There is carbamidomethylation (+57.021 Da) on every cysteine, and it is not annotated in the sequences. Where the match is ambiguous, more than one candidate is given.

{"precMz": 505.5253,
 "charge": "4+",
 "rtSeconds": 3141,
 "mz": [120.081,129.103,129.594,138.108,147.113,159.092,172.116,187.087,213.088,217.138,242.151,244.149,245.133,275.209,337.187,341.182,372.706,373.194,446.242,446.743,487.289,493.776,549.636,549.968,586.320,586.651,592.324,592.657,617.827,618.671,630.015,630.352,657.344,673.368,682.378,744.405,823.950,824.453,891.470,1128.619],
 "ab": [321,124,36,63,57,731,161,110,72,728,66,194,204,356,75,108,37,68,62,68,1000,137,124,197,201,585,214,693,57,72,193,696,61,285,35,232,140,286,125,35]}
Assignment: MLQGNLKETLFAWPDKK
Assignment confidence: 0.99
Modified residues: none
Monoisotopic mass: 2018.0659 Da
Intensity explained: 68%
Bond coverage: 11 of 16
Species: Homo sapiens
Residues the ladder does not order: G4-L6, E8-L10, P14-D15
Peak assignments: 120.081 F immonium, 129.103 y1-H2O, 129.594 y2-NH3++, 138.108 y2++, 147.113 y1, 159.092 W immonium, 213.088 int PD, 217.138 a2, 242.151 int LQ, 244.149 y4++, 245.133 b2, 275.209 y2, 337.187 y5++, 341.182 int PDK, 372.706 y6++, 373.194 b3, 446.242 y7++, 446.743 y7++ isotope, 487.289 y4, 493.776 y8-H2O++, 549.636 y14+++, 549.968 y14+++ isotope, 592.324 y15+++, 617.827 y10++, 630.015 y16+++, 657.344 b6, 673.368 y5, 744.405 y6, 823.950 y14++, 891.470 y7, 1128.619 b10

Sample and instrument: This sample is of Homo sapiens origin. Enzyme: trypsin. Fragmentation used: HCD.